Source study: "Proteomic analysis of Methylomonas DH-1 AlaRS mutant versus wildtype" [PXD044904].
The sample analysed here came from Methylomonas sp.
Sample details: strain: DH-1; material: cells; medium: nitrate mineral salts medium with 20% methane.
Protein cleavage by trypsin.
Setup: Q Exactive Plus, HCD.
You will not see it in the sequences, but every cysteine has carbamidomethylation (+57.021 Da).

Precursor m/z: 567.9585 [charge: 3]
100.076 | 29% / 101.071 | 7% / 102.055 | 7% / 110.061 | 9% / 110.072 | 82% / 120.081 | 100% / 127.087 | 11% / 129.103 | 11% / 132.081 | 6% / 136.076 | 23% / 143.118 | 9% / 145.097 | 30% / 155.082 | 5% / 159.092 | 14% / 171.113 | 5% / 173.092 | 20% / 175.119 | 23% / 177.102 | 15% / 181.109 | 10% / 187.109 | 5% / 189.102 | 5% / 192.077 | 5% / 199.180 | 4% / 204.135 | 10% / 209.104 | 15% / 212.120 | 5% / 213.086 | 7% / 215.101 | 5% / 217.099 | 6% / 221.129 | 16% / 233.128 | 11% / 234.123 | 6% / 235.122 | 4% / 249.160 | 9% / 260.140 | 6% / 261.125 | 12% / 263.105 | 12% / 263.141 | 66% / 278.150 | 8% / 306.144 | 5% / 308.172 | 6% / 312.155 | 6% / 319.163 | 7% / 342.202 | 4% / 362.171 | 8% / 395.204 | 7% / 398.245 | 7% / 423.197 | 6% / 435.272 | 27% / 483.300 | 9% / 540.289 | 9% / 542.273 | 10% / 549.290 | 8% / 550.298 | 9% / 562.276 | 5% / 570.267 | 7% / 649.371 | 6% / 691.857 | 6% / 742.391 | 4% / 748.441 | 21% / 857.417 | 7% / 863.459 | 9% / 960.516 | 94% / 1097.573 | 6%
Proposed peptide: ATFDVAHPDVVDFIR (prob. 0.99)
Modifications: none | Molecular formula: C78H116N20O23 | Error: +0.9 ppm | Matched intensity: 59% | Bond coverage: 10 of 14 | Termini: one end was not made by the enzyme | Order not fixed by the main ion series: A1-T2, D4-A6, F13-I14
Annotated peaks:
100.076 | 29% <?> / 101.071 | 7% <?> / 102.055 | 7% <?> / 110.061 | 9% <?> / 110.072 | 82% <imm. H> / 120.081 | 100% <imm. F> / 127.087 | 11% <?> / 129.103 | 11% <?> / 132.081 | 6% <?> / 136.076 | 23% <?> / 143.118 | 9% <int. VA-CO> / 145.097 | 30% <a2> / 155.082 | 5% <b2-H2O> / 159.092 | 14% <?> / 171.113 | 5% <int. VA> / 173.092 | 20% <b2> / 175.119 | 23% <y1> / 177.102 | 15% <?> / 181.109 | 10% <int. AH-CO> / 187.109 | 5% <int. DV-CO> / 189.102 | 5% <?> / 192.077 | 5% <?> / 199.180 | 4% <?> / 204.135 | 10% <?> / 209.104 | 15% <int. AH> / 212.120 | 5% <?> / 213.086 | 7% <int. PD> / 215.101 | 5% <int. DV> / 217.099 | 6% <?> / 221.129 | 16% <?> / 233.128 | 11% <?> / 234.123 | 6% <?> / 235.122 | 4% <?> / 249.160 | 9% <?> / 260.140 | 6% <?> / 261.125 | 12% <?> / 263.105 | 12% <int. FD> / 263.141 | 66% <?> / 278.150 | 8% <?> / 306.144 | 5% <?> / 308.172 | 6% <int. VAH> / 312.155 | 6% <int. PDV> / 319.163 | 7% <?> / 342.202 | 4% <?> / 362.171 | 8% <int. FDV> / 395.204 | 7% <?> / 398.245 | 7% <?> / 423.197 | 6% <int. DVAH> / 435.272 | 27% <y3> / 483.300 | 9% <?> / 540.289 | 9% <y9-H2O^2> / 542.273 | 10% <?> / 549.290 | 8% <y9^2> / 550.298 | 9% <y4> / 562.276 | 5% <?> / 570.267 | 7% <?> / 649.371 | 6% <y5> / 691.857 | 6% <y12^2> / 742.391 | 4% <?> / 748.441 | 21% <y6> / 857.417 | 7% <?> / 863.459 | 9% <y7> / 960.516 | 94% <y8> / 1097.573 | 6% <y9>